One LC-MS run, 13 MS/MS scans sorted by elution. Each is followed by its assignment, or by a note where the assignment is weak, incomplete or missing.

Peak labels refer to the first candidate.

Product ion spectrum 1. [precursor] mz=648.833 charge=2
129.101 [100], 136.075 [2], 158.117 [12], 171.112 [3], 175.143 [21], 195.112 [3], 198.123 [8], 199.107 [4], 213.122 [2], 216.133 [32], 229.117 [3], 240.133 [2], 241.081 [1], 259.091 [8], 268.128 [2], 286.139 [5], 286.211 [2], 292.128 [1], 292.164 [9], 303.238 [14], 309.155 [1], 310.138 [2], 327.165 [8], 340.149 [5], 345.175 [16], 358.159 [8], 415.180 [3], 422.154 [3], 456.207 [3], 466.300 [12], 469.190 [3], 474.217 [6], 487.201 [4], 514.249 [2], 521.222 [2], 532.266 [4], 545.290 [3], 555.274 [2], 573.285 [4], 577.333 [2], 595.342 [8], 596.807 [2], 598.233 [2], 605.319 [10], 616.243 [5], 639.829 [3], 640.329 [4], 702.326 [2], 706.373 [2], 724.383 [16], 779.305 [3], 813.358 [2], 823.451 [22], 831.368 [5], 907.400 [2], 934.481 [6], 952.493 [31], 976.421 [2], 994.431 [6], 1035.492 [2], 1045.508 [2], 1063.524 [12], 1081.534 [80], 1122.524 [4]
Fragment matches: no assignments
Top hit: unidentified

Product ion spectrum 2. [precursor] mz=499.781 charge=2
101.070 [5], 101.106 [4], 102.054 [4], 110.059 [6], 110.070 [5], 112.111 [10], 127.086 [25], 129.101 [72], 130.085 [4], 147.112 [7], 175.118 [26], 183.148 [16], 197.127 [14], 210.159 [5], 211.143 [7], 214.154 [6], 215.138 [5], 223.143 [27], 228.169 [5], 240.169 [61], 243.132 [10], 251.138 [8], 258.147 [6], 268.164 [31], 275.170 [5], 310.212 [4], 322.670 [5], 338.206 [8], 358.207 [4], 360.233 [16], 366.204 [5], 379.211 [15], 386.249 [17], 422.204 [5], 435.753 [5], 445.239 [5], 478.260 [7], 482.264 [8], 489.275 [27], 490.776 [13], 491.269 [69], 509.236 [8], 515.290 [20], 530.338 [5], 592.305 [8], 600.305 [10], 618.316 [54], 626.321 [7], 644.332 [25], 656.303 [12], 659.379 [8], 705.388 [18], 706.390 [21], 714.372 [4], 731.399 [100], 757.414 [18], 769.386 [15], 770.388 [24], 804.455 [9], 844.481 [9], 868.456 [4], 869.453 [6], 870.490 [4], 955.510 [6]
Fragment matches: no assignments
Top hit: no peptide assigned

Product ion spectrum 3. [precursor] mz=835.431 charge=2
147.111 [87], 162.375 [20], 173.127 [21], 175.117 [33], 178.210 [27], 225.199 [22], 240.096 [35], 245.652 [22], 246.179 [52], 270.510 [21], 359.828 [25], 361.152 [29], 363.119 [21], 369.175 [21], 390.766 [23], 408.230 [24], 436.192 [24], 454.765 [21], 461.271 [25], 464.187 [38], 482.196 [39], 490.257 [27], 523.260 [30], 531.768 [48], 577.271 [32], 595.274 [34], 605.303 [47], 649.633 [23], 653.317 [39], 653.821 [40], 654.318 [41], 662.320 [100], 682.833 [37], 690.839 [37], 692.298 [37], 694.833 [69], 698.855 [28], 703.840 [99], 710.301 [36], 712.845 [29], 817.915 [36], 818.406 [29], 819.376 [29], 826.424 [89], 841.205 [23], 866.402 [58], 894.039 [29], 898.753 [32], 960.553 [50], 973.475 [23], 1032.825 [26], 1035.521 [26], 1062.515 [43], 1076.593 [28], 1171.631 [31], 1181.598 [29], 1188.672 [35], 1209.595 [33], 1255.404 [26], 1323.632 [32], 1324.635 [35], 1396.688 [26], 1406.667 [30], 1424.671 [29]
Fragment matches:
147.111,y1 +K
246.179,y2 +V
461.271,y4 +NT
960.553,y8
1188.672,y10 +LD
482.196,b5
595.274,b6 +L
710.301,b7 +D
866.402,b8 +R
1062.515,b10 +PV
531.768,b10(2+)
1209.595,b11 +F
605.303,b11(2+)
1323.632,b12 +N
662.320,b12(2+)
1424.671,b13 +T
712.845,b13(2+)
1171.631,y10-17
240.096,b3-18
464.187,b5-18
577.271,b6-18
692.298,b7-18
523.260,b10-17(2+)
653.317,b12-18(2+)
653.821,b12-17(2+)
1406.667,b13-18
703.840,b13-18(2+)
1181.598,a11
1396.688,a13
826.424,precursor-18(2+)
654.318,b12-17(2+) M+1
1324.635,b12 M+1
Top hit: (ac)-GGTSHLDRPVFNTVK
Confidence: high
Monoisotopic mass: 1668.8584 Da; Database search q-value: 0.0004

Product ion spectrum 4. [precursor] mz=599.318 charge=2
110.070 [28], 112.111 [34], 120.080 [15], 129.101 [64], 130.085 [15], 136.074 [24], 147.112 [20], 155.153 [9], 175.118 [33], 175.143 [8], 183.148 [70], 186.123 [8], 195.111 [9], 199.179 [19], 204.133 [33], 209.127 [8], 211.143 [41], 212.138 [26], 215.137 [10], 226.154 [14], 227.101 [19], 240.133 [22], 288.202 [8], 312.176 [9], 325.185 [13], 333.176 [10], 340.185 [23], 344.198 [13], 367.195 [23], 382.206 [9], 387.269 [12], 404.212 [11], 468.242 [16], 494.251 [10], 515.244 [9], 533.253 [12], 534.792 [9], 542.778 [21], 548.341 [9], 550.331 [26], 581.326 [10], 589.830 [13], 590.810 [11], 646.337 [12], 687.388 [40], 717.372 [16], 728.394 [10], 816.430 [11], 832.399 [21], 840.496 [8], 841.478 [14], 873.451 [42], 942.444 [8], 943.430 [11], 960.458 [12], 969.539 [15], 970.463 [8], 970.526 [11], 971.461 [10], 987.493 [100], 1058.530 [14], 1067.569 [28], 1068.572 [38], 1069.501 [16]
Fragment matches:
175.118,y1 +R
288.202,y2 +I
387.269,y3 +V
550.331,y4 +Y
687.388,y5 +H
344.198,y5(2+)
816.430,y6 +E
873.451,y7 +G
987.493,y8 +N
494.251,y8(2+)
1058.530,y9 +A
211.143,b2 +(+26)-IA
325.185,b3 +N
382.206,b4 +G
970.463,y8-17
112.111,a1
183.148,a2
590.810,precursor-17(2+)
110.070,immonium H
136.074,immonium Y
Top hit: (+26)-IANGEHYVIR
Confidence: high
Monoisotopic mass: 1196.6302 Da; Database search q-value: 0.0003

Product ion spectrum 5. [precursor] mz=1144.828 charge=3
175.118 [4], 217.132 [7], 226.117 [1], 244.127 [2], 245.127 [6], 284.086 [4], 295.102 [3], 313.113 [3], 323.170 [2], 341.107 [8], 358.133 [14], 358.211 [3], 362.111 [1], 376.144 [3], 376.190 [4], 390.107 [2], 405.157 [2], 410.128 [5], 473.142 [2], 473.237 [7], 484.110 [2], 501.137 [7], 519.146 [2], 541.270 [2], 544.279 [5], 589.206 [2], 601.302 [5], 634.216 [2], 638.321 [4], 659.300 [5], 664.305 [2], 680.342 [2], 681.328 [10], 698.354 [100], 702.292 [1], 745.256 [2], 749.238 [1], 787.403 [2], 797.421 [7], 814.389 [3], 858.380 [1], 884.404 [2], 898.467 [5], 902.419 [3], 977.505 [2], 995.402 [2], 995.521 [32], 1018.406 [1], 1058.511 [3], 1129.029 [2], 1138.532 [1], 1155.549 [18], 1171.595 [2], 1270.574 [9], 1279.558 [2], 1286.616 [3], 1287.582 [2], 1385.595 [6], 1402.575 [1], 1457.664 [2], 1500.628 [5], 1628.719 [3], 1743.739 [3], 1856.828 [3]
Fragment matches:
175.118,y1 +R
376.190,y3 +SN
544.279,y5 +PA
601.302,y6 +G
698.354,y7 +P
797.421,y8 +V
898.467,y9 +T
995.521,y10 +P
1155.549,y11 +C(cam)
1270.574,y12 +D
1385.595,y13 +D
1500.628,y14 +D
1628.719,y15 +K
1743.739,y16 +D
1856.828,y17 +L
1457.664,y27(2+)
519.146,b5
680.342,y7-18
681.328,y7-17
977.505,y10-18
1138.532,y11-17
284.086,b3-18
341.107,b4-18
501.137,b5-18
745.256,b7-18
217.132,internal PF-28
226.117,internal GPA
244.127,internal DK
245.127,internal PF
323.170,internal PGPA
358.211,internal PFL
390.107,internal N(deam)GGC(cam)
405.157,internal C(cam)PF
473.237,internal PFLD
659.300,internal PFLDAD
Top hit: EN(deam)GGC(cam)PFLDADKDGVLDKDDDC(cam)PTVPGPASNR
Confidence: high
Monoisotopic mass: 3431.4882 Da; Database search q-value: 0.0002

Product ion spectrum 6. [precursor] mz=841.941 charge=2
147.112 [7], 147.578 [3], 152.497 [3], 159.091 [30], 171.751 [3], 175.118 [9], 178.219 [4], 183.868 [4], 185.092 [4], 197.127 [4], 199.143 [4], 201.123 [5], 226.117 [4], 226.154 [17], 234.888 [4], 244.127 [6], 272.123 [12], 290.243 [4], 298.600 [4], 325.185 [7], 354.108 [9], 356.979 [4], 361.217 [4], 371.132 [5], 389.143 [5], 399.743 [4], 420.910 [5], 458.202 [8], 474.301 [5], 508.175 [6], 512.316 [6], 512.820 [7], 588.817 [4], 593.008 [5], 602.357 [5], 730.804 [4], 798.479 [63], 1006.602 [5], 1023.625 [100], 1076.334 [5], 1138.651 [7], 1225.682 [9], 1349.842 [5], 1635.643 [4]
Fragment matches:
175.118,y1 +R
361.217,y3 +SV
474.301,y4 +L
602.357,y5 +Q
798.479,y7 +PV
399.743,y7(2+)
1023.625,y9 +PK
512.316,y9(2+)
1138.651,y10 +D
1225.682,y11 +S
272.123,b3 +N(deam)GV
458.202,b4 +W
1006.602,y9-17
244.127,a3
197.127,internal PV
201.123,internal LS
226.154,internal PK
325.185,internal PVQ
371.132,internal WSD-18
389.143,internal WSD
159.091,immonium W
512.820,y9(2+) M+1
Top hit: N(deam)GVWSDPKPVQLSVR
Confidence: high
Monoisotopic mass: 1681.8788 Da

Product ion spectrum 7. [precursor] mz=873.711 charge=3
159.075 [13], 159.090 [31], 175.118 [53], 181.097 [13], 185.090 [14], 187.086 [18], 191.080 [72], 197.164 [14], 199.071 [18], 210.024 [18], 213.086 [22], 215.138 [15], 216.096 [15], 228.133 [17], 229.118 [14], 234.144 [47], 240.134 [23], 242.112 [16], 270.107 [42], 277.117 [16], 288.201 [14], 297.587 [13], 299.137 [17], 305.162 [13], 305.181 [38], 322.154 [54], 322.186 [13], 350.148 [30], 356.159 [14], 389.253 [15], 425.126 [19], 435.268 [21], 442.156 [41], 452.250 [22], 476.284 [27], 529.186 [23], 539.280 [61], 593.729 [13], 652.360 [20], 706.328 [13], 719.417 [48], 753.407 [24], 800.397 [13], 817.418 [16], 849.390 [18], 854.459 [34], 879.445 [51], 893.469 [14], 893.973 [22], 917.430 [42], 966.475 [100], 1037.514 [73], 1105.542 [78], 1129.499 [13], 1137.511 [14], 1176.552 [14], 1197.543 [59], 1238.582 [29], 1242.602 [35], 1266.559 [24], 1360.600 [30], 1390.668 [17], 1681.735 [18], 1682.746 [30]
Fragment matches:
175.118,y1 +R
322.186,y2 +F
435.268,y3 +L
719.417,y6 +GNL
879.445,y7 +C(cam)
966.475,y8 +S
1037.514,y9 +A
1197.543,y10 +C(cam)
1360.600,y11 +Y
1681.735,y14 +GTY
350.148,b2 +YW
305.162,y2-17
322.154,a2
159.090,immonium W
1682.746,y14 M+1
Top hit: YWN(deam)TDEKGTYYC(cam)ASC(cam)GNLLFR
Confidence: low
Alternative assignments: YWNTDEKGTYYC(cam)ASC(cam)GNLLFR at M+1 [very low]
The extra dalton could be deamidation or an isotope peak.

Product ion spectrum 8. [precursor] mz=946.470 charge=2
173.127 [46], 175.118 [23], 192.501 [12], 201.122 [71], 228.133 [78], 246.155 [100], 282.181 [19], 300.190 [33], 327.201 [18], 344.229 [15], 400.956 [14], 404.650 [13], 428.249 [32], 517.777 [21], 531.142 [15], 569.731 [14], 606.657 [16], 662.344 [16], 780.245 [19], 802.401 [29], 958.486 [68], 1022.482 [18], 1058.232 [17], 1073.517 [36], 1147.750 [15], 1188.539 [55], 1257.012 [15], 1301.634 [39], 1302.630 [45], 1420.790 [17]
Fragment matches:
175.118,y1 +R
246.155,y2 +A
662.344,y6
1022.482,y10
201.122,b2 +SL
300.190,b3 +V
428.249,b4 +Q
802.401,y8-64
958.486,y10-64
1073.517,y11-64
1188.539,y12-64
1301.634,y13-64
282.181,b3-18
173.127,a2
327.201,internal VQV
1302.630,y13-64 M+1
Top hit: SLVQVIDN(deam)GVGM(ox)TVTDAR
Confidence: moderate

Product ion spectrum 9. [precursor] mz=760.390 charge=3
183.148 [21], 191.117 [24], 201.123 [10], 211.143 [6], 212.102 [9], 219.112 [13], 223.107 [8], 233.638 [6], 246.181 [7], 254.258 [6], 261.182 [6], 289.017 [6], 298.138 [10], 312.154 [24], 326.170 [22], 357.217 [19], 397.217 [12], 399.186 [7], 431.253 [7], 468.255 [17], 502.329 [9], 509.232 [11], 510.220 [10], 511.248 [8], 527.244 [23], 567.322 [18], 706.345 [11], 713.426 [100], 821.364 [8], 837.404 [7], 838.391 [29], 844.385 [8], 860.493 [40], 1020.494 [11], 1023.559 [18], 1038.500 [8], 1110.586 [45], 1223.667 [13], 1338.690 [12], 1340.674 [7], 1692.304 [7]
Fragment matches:
246.181,y2 +VK
502.329,y4 +K(cam)A
713.426,y6 +PN
357.217,y6(2+)
860.493,y7 +F
1023.559,y8 +Y
1110.586,y9 +S
1223.667,y10 +I
1338.690,y11 +D
219.112,b2 +FA
191.117,a2
183.148,internal PL-28
201.123,internal IS
211.143,internal PL
212.102,internal PN
312.154,internal PVD
326.170,internal PLD
397.217,internal PNK(cam)
399.186,internal SPVD
468.255,internal PNK(cam)A
511.248,internal ISYF
527.244,internal PLDNS
567.322,internal PNK(cam)AV
Top hit: FAPLDNSPVDISYFPNK(cam)AVK
Confidence: low

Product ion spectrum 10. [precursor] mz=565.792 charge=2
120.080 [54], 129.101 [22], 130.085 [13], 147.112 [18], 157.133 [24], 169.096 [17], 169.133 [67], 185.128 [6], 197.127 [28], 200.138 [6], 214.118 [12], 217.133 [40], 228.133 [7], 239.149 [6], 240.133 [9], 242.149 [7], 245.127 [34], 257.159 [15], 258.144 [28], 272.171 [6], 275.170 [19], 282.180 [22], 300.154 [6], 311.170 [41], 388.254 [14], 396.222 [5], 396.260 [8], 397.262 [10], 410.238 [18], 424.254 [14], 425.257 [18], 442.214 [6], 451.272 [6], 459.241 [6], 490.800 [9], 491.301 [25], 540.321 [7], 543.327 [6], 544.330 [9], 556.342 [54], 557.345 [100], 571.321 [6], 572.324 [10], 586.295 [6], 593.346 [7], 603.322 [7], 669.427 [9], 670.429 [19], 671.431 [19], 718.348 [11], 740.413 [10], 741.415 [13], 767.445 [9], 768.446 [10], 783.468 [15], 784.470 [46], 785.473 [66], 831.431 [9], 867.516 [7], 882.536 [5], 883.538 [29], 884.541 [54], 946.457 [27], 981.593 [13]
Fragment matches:
272.171,y2 +PR
603.322,y4 +W(diox)I
718.348,y5 +D
831.431,y6 +L
946.457,y7 +D
185.128,b2 +AI
300.154,b3 +D
586.295,y4-17
157.133,a2
Top hit: AIDLDW(diox)IPR
Confidence: low

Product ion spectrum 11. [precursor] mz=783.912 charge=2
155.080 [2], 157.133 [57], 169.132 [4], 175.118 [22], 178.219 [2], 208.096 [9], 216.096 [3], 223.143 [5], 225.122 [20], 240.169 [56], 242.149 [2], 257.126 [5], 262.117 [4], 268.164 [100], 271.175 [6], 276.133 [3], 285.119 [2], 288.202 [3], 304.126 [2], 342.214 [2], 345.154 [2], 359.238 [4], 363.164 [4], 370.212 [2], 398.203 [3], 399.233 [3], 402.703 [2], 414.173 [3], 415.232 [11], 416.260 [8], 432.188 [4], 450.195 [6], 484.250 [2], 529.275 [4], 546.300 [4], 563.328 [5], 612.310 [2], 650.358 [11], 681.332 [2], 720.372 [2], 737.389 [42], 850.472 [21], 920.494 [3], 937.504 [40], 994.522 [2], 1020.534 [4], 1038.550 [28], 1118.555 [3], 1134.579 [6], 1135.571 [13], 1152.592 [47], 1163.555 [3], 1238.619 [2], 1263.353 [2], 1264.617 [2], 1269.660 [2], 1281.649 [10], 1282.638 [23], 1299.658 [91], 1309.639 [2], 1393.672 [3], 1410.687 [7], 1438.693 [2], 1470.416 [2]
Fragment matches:
175.118,y1 +R
288.202,y2 +I
359.238,y3 +A
416.260,y4 +G
563.328,y5 +F
650.358,y6 +S
737.389,y7 +S
850.472,y8 +I
937.504,y9 +S
1038.550,y10 +T
1152.592,y11 +N
1299.658,y12 +F
268.164,b2 +(+26)-IQ
415.232,b3 +F
529.275,b4 +N
271.175,y2-17
342.214,y3-17
399.233,y4-17
546.300,y5-17
1020.534,y10-18
1134.579,y11-18
1135.571,y11-17
1281.649,y12-18
1282.638,y12-17
1410.687,y13-17
398.203,b3-17
612.310,b5-18
240.169,a2
216.096,internal NT
242.149,internal GAI
262.117,internal FN
276.133,internal QF
345.154,internal FNT-18
363.164,internal FNT
450.195,internal FNTS
Top hit: (+26)-IQFNTSISSFGAIR
Confidence: high
Monoisotopic mass: 1565.8202 Da; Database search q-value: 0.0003

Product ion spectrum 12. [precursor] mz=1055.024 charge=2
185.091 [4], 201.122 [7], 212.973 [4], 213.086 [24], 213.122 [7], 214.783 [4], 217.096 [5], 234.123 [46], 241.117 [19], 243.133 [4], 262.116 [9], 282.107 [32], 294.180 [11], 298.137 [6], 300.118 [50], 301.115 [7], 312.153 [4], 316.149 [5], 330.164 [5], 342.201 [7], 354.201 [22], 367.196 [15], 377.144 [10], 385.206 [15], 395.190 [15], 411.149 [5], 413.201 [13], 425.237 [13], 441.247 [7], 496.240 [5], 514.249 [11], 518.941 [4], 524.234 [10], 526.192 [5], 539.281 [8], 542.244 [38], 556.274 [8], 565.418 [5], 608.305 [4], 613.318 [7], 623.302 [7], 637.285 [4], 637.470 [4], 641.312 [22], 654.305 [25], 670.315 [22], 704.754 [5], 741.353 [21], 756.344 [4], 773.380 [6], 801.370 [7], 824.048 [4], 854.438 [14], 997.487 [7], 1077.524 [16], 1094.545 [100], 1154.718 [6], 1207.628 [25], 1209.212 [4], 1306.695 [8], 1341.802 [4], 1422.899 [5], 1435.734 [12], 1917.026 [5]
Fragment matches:
294.180,y2 +FK
441.247,y3 +F
556.274,y4 +D
670.315,y5 +N
741.353,y6 +A
854.438,y7 +L
997.487,y8 +E(me)
1094.545,y9 +P
1207.628,y10 +I
1306.695,y11 +V
1435.734,y12 +E
262.116,b2 +NF
1077.524,y9-17
234.123,a2
282.107,internal PDS-18
298.137,internal DSI-18
300.118,internal PDS
301.115,internal AND
312.153,internal SIE-18
316.149,internal DSI
330.164,internal SIE
342.201,internal IEV
354.201,internal IPE(me)
377.144,internal NDF
413.201,internal PDSI
425.237,internal PE(me)LA
539.281,internal PE(me)LAN
542.244,internal PDSIE
641.312,internal PDSIEV
654.305,internal PE(me)LAND
Top hit: NFPDSIEVIPE(me)LANDFFK
Confidence: high
Monoisotopic mass: 2108.0466 Da; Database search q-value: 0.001

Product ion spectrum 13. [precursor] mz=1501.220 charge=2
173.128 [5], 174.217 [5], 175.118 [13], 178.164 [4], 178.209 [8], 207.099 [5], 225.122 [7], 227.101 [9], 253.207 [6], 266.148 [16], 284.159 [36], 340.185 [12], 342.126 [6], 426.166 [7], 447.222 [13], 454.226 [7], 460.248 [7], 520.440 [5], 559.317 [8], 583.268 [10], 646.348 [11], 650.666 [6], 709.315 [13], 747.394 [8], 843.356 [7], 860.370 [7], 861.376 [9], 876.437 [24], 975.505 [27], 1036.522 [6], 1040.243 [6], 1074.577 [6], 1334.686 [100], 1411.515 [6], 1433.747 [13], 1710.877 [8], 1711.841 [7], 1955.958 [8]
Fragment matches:
175.118,y1 +R
460.248,y4 +GLD
559.317,y5 +V
646.348,y6 +S
747.394,y7 +T
876.437,y8 +E
975.505,y9 +V
1074.577,y10 +V
1334.686,y12 +PY
1433.747,y13 +V
284.159,b2 +(ac)-LQ
447.222,b3 +Y
709.315,b5 +FD
266.148,b2-18
227.101,internal PE
340.185,internal PEL
342.126,internal DPE
426.166,internal YFD
454.226,internal PELN
583.268,internal PELNE
Top hit: (ac)-LQYFDPELNENYVPYVVETSVGLDR
Confidence: high
Monoisotopic mass: 3000.4393 Da; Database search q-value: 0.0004

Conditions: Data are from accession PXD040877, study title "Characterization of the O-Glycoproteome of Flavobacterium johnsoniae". The biological source of the sample is Flavobacterium johnsoniae UW101. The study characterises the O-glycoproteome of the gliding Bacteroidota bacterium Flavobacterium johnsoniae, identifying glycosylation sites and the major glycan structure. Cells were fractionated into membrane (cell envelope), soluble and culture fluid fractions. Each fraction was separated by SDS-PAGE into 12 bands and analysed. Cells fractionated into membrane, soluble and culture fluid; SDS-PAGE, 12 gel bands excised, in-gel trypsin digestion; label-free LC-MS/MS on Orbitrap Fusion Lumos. Sample details: strain: UW101; material: soluble fraction; extract: SDS-PAGE gel bands, trypsin digest. Protease: trypsin. Acquired on Orbitrap Fusion Lumos.